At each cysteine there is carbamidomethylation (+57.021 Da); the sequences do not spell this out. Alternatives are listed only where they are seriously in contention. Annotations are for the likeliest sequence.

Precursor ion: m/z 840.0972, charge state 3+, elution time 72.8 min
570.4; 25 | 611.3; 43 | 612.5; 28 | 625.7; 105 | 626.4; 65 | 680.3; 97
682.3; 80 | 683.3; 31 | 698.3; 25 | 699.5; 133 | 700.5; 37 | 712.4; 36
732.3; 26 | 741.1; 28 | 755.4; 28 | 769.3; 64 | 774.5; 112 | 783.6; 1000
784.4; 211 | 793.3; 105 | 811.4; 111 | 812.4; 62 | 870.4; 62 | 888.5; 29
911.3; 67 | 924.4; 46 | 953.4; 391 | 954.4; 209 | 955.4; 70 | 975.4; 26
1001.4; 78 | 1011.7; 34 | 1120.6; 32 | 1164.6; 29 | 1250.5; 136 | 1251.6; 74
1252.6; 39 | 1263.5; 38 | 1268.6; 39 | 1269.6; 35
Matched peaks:
  611.3 y4
  682.3 y5
  811.4 y6
  924.4 y7
  1250.5 y10
  699.5 y11^2+
  783.6 y13^2+
  698.3 b7
  769.3 b8
  953.4 b10
  1268.6 b13
  793.3 y6-H2O
  774.5 y13-H2O^2+
  680.3 b7-H2O
  625.7 y10^2+ or b13-H2O^2+
  1269.6 b13 isotope
Rank 1: GAIQEAQAALPAFPTQLEAYLCR
Reliability: highly likely
Modified residues: only the fixed ones | Molecular formula: C112H176N30O34S | Precursor mass error: +0.5 ppm | Explained intensity: 65% | Cleavages seen: 9 of 22 | Protein match: Transmembrane protein, conserved (TCDM_00956, V5BVE6) | Location: 1512-1534 | Neutral mass: 2517.270 Da

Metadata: In terms of species, the sample is from Trypanosoma cruzi Dm28c. Conditions of this sample: strain: Dm28c; treatment: pull-down bait TcSub2. Enzyme: trypsin. What were the spectra measured on? LTQ Orbitrap XL ETD. Fragment m/z values are accurate only to about 0.5.